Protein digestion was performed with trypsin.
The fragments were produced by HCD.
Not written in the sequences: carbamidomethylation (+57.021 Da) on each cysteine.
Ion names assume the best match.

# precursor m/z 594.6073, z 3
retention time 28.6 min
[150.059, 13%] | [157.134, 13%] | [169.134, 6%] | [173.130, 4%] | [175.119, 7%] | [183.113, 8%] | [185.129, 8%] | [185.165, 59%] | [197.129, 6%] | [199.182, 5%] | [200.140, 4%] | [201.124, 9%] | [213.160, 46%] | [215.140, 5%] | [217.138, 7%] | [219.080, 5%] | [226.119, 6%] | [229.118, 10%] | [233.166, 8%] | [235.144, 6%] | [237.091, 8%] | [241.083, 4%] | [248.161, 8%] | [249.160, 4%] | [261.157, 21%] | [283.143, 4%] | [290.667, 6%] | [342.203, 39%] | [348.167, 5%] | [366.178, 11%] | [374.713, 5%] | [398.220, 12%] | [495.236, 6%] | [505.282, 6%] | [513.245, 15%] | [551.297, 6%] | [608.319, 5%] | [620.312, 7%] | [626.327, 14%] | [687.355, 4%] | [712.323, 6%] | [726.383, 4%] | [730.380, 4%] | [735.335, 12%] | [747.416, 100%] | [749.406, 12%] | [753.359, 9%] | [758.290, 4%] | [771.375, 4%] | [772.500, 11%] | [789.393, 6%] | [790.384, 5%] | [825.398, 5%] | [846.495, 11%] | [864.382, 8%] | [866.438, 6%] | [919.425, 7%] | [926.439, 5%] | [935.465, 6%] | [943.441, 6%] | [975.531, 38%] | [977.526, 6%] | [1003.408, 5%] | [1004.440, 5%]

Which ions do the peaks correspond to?
- 261.157: y2+
- 505.282: y4+
- 620.312: y5+
- 735.335: y6+
- 864.382: y7+
- 229.118: b2+
- 366.178: b3+
- 513.245: b4+
- 626.327: b5+
- 789.393: b6+
- 348.167: b3-H2O+
- 495.236: b4-H2O+
- 608.319: b5-H2O+
- 771.375: b6-H2O+
- 201.124: a2+

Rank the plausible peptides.
1. EVHFIYEEDDMINK: almost certain

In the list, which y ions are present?
y2, y4, y5, y6 and y7.

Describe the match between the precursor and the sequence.
The theoretical m/z is 594.6065, which gives an error of +1.3 ppm.